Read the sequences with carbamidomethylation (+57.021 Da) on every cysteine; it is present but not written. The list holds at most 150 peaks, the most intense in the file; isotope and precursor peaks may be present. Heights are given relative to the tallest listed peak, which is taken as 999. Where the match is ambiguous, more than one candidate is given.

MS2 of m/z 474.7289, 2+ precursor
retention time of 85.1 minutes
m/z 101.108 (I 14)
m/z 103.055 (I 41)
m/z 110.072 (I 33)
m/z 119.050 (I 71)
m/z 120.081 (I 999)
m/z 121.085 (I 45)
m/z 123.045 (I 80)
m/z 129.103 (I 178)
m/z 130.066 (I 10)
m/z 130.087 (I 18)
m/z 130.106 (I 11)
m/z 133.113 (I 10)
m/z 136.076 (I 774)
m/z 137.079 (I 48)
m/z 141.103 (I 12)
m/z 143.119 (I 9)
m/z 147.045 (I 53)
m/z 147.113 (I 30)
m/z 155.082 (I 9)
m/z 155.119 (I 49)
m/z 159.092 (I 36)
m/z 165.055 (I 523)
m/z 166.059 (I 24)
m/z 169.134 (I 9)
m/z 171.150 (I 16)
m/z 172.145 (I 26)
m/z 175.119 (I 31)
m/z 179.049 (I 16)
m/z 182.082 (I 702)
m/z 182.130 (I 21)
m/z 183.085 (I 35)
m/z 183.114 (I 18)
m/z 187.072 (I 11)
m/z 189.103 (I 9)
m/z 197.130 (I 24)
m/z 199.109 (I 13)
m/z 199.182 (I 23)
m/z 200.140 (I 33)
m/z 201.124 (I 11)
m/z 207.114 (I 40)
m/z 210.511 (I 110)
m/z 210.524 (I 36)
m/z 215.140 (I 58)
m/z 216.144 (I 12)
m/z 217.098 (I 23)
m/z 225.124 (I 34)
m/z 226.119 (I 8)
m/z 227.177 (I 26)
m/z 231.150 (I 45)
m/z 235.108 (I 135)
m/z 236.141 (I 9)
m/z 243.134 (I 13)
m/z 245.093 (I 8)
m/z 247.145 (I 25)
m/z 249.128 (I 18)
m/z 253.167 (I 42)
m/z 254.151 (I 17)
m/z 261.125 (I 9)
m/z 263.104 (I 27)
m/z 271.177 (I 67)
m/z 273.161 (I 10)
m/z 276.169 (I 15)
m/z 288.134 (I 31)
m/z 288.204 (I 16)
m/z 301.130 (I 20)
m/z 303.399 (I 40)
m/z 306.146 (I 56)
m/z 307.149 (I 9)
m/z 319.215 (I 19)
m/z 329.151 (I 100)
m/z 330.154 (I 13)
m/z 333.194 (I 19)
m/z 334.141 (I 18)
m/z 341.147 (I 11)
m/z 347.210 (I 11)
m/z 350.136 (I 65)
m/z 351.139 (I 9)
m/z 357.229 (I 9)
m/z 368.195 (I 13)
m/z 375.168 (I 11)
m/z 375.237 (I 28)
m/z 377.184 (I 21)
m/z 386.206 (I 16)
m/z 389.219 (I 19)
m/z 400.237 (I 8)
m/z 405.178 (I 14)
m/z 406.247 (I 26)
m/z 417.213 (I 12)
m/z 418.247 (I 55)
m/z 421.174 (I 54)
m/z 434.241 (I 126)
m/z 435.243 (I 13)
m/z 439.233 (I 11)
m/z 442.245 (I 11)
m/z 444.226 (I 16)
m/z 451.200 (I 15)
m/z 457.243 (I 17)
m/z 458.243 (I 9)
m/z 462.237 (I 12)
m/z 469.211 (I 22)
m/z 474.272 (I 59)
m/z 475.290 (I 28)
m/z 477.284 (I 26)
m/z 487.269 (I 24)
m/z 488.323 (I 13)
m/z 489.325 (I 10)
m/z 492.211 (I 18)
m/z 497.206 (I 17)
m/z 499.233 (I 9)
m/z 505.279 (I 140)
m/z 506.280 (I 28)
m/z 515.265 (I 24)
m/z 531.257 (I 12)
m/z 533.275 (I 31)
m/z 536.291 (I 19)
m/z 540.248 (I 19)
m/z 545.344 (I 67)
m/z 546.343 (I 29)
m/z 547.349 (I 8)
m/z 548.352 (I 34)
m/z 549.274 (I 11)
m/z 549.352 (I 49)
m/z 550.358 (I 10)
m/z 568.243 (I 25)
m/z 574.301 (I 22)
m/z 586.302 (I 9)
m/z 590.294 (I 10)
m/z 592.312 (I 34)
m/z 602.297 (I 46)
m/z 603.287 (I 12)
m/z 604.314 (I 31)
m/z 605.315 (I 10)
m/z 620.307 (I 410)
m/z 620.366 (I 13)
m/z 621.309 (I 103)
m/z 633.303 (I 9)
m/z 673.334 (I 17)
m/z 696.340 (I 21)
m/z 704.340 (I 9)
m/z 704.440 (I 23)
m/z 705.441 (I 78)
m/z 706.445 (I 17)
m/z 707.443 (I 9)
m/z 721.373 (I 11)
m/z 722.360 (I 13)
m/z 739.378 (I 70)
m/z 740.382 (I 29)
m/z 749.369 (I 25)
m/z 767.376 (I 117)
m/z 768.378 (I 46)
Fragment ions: [(101.108, "a1+"), (120.081, "imm(F)"), (121.085, "imm(F) M+1"), (136.076, "imm(Y)"), (137.079, "imm(Y) M+1"), (172.145, "a2+"), (182.082, "y1+"), (182.130, "b2-H2O+"), (183.085, "y1+ M+1"), (183.114, "b2-NH3+"), (187.072, "AD internal"), (200.140, "b2+"), (207.114, "AY-CO internal"), (235.108, "AY internal"), (253.167, "b3-H2O+"), (254.151, "b3-NH3+"), (263.104, "DF internal"), (271.177, "b3+"), (306.146, "AAY internal"), (307.149, "AAY internal M+1"), (329.151, "y2+"), (330.154, "y2+ M+1"), (334.141, "ADF internal"), (350.136, "YAD internal"), (351.139, "YAD internal M+1"), (377.184, "AAYA internal"), (406.247, "a4+"), (417.213, "b4-NH3+"), (421.174, "AYAD internal"), (434.241, "b4+"), (435.243, "b4+ M+1"), (477.284, "a5+"), (487.269, "b5-H2O+"), (497.206, "y4-H2O+"), (505.279, "b5+"), (506.280, "b5+ M+1"), (592.312, "a6+"), (602.297, "b6-H2O+"), (620.307, "b6+"), (621.309, "b6+ M+1"), (739.378, "a7+"), (740.382, "a7+ M+1"), (749.369, "b7-H2O+"), (767.376, "b7+"), (768.378, "b7+ M+1")]
Proposed peptide: KAAYADFY
Confidence in the match: high, 99%
Calculated mass: 947.4389 Da
Precursor mass error: +4.6 ppm
Intensity explained: 61%
Cleavages seen: 6 of 7
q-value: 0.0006
Measured neutral mass: 947.443 Da
Termini: one end was not made by the enzyme
Order not shown by the fragments: K1-A2

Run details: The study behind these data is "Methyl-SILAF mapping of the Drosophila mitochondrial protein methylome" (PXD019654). organism=Drosophila melanogaster. Proteins were subjected to digestion with trypsin. Fragmentation | HCD.